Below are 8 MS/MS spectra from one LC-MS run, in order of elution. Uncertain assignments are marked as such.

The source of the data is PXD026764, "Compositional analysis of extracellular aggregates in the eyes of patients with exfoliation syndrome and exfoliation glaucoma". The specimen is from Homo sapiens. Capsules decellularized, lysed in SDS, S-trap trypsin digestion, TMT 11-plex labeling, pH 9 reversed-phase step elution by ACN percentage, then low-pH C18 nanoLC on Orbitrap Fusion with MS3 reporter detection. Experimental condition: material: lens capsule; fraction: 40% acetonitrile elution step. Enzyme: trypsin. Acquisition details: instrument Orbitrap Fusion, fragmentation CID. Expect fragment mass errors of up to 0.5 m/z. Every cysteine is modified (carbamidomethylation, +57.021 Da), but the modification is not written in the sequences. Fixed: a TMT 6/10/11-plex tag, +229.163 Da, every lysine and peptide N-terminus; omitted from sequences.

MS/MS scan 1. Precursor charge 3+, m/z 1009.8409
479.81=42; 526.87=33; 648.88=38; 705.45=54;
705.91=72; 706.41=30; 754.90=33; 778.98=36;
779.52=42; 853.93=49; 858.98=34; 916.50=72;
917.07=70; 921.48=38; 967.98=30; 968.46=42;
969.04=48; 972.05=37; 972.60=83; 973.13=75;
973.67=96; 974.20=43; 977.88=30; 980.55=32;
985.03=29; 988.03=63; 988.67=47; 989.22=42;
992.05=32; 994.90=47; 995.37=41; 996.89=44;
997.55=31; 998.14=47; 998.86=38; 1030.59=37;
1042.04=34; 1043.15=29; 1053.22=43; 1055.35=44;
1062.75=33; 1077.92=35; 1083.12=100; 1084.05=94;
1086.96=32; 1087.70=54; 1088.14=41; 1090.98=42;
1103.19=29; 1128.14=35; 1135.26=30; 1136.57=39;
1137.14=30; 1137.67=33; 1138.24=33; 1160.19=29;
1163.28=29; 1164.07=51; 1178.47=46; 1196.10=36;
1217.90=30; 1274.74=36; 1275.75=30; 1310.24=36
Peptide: KFSTMPFLFCNIN[Deamidated]NVCN[Deamidated]FASR [80%] or KFSTMPFLFCNINN[Deamidated]VCN[Deamidated]FASR [5%] or KFSTMPFLFCNIN[Deamidated]N[Deamidated]VCNFASR [5%]
These differ only in where the modification sits.
Organism: Homo sapiens
What each peak is for the leading candidate: y4 479.81 | y6 754.90 | y7 853.93 | y8 967.98 | y9 1083.12 | y10 1196.10 | y11 1310.24 | y16^2 988.03 | b11^2 916.50 | b12^2 972.60 | b13^2 1030.59 | b15^2 1137.14 | y17^2 or b5 1053.22

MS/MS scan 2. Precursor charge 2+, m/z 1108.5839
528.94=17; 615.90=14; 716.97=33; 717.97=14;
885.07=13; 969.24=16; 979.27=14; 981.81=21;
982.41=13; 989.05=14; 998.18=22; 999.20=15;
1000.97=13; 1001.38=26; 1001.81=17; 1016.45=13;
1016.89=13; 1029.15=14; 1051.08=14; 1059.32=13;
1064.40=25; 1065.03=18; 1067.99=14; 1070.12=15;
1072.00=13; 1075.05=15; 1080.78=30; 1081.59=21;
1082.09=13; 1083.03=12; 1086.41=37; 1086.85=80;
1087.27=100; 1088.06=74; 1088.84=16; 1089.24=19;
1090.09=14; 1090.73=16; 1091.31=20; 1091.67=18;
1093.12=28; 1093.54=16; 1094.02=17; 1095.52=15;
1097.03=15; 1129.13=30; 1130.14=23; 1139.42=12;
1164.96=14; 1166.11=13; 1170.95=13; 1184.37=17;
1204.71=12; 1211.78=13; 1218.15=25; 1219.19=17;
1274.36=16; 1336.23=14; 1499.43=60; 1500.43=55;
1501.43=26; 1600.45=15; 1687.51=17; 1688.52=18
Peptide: no peptide assigned

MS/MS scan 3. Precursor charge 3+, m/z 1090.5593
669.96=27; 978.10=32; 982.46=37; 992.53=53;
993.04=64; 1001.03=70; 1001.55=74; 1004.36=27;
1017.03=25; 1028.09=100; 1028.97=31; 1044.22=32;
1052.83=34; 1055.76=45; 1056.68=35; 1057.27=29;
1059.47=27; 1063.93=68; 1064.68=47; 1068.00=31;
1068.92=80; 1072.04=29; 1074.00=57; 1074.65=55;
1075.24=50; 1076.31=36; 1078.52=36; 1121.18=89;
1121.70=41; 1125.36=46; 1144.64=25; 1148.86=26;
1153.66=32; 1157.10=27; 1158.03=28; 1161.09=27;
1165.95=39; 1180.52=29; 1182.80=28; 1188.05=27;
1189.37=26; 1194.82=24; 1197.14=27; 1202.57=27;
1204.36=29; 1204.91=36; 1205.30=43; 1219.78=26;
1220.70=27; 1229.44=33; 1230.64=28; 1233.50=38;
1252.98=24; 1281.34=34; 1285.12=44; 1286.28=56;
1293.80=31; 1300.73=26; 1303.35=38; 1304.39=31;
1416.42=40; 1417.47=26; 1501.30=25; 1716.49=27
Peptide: GPGYLGGFLLVLHSQTDQEPTCPLGMPR [80%]
What each peak is: y6 669.96 | y9 1028.09 | y10 1157.10 | y11 1285.12 | y13 1501.30 | y15 1716.49 | y21^2 1219.78 | b8 978.10 | b10 1204.36 | b11 1303.35 | b12 1416.42 | b17^2 993.04 | b18^2 1057.27 | b19^2 1121.18 | b21^2 1220.70 | b22^2 1300.73 | y9 M+1 1028.97 | b11 M+1 1304.39 | b12 M+1 1417.47

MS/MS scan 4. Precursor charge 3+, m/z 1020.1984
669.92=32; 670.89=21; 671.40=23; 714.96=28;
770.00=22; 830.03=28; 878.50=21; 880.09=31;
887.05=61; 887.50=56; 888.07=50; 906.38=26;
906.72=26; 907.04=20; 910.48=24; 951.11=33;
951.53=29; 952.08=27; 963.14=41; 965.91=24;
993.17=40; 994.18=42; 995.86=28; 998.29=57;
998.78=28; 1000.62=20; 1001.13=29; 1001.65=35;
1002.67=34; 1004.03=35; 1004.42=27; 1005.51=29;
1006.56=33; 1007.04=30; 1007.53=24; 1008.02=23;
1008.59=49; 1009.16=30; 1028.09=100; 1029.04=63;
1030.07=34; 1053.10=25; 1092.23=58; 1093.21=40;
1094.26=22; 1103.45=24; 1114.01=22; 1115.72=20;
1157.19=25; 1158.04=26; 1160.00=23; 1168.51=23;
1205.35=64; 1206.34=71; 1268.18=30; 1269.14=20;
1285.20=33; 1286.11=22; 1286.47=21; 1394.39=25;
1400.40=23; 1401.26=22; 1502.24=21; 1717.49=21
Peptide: YLGGFLLVLHSQTDQEPTCPLGMPR [99%]
Modified residues: only the fixed ones | Calculated monoisotopic mass: 3057.5619 Da | Backbone bonds with an ion: 12 of 24 | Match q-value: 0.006 | Organism: Homo sapiens | Order taken from the database: Y1-L6, H10-S11, Q12-T13, P17-T18, P20-M23, P24-R25
What each peak is: y6 669.92 | y7 830.03 | y9 1028.09 | y10 1157.19 | y11 1285.20 | y12 1400.40 | b6 880.09 | b7 993.17 | b8 1092.23 | b9 1205.35 | b11^2 714.96 | b14^2 887.05 | b15^2 951.11 | b23^2 1394.39 | y9 M+1 1029.04 | b8 M+1 1093.21 | y11 M+1 1286.11 | y12 M+1 1401.26

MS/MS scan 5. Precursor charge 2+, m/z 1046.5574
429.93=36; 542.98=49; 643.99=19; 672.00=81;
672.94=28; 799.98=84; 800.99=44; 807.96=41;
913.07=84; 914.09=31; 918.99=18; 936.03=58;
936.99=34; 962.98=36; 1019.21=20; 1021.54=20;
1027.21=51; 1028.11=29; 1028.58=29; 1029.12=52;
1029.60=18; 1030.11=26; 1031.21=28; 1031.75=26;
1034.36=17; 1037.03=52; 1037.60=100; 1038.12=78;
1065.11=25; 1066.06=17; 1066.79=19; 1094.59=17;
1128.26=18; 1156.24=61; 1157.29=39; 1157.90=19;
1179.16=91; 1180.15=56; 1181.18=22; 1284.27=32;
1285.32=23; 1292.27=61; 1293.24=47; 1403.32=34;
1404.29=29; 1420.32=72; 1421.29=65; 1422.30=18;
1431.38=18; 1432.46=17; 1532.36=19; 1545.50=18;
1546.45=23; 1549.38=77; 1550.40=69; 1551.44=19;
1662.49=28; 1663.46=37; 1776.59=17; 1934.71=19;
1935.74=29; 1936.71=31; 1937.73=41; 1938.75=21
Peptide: SLLEQLNEQFNWVSR [99%]
Modified residues: only the fixed ones | Calculated monoisotopic mass: 2091.0952 Da | Backbone bonds with an ion: 10 of 14 | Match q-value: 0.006 | Organism: Homo sapiens | Order taken from the database: S1-L2, W12-R15
What each peak is: y6 807.96 | y7 936.03 | y8 1065.11 | y9 1179.16 | y10 1292.27 | y11 1420.32 | y12 1549.38 | y13 1662.49 | b2 429.93 | b3 542.98 | b4 672.00 | b5 799.98 | b6 913.07 | b7 1027.21 | b8 1156.24 | b9 1284.27 | b10 1431.38 | b11 1545.50 | y7-17 918.99 | y12-17 1532.36 | a8 1128.26 | y5-17 or a4 643.99 | b4 M+1 672.94 | b5 M+1 800.99 | b6 M+1 914.09 | y7 M+1 936.99 | b7 M+1 1028.11 | y8 M+1 1066.06 | b8 M+1 1157.29 | y9 M+1 1180.15 | b9 M+1 1285.32 | y10 M+1 1293.24 | y11 M+1 1421.29 | b10 M+1 1432.46 | y12 M+1 1550.40

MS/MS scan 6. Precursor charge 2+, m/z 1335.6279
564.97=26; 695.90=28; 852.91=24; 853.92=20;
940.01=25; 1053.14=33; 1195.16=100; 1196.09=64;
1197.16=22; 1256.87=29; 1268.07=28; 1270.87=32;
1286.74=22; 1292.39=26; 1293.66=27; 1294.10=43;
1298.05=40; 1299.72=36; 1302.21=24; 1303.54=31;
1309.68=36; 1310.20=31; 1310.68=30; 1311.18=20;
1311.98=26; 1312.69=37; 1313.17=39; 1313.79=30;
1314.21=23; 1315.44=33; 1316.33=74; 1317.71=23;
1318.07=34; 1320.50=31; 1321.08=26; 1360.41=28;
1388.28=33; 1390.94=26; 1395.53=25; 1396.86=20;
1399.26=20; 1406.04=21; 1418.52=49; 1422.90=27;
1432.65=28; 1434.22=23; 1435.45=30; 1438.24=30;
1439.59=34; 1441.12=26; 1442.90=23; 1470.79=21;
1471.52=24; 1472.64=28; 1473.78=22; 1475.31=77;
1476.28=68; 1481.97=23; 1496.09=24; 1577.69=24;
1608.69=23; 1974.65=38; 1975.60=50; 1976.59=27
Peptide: unidentified

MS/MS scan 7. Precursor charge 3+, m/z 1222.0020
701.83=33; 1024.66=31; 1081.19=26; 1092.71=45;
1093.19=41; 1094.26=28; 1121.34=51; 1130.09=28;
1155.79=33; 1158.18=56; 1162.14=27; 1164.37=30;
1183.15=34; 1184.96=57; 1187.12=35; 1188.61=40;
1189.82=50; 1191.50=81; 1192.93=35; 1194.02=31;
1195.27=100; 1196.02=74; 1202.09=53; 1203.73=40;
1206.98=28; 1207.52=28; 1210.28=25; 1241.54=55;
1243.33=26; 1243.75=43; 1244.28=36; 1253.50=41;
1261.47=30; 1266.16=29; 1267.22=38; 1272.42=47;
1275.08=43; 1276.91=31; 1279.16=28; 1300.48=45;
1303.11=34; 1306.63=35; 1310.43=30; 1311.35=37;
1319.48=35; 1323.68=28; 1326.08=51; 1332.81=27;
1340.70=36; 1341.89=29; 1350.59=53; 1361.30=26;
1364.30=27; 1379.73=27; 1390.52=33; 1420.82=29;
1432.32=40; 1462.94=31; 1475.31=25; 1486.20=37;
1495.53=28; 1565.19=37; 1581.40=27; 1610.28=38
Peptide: DTGYFGFLLPEMLIKPTCTETMLAVK isolated at M+1 [35%]
What each peak is: y16^2 1162.14 | y18^2 1267.22 | y19^2 1323.68 | b9 1243.75 | b10 1340.70 | b15^2 1092.71 | b10 M+1 1341.89

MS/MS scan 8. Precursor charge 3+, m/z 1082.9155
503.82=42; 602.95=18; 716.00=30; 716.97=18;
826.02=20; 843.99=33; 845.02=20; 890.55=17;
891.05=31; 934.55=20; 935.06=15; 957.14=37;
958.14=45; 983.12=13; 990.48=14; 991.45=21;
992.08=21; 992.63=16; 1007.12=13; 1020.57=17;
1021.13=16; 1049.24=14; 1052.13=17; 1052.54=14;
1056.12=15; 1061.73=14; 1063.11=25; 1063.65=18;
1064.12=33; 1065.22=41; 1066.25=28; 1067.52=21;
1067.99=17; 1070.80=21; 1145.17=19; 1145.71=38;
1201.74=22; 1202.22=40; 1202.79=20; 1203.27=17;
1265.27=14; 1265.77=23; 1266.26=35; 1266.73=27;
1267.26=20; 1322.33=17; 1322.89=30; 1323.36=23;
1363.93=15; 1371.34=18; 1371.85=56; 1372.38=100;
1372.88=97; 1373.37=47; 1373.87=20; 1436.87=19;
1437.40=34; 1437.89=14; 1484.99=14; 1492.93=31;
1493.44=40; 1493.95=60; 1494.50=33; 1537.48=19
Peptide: VVHAVEVALATFNAESN[Deamidated]GSYLQLVEISR [65%] or VVHAVEVALATFN[Deamidated]AESNGSYLQLVEISR [5%]
These differ only in where the modification sits.
What each peak is for the leading candidate: y4 503.82 | y5 602.95 | y6 716.00 | y8 957.14 | b17^2 992.08 | b18^2 1020.57 | b19^2 1064.12 | b20^2 1145.71 | b21^2 1202.22 | b22^2 1266.26 | b23^2 1322.89 | b24^2 1372.38 | b25^2 1436.87 | b26^2 1493.44 | b14^2 or y7-18 826.02 | y16^2 or b15^2 890.55 | y6 M+1 716.97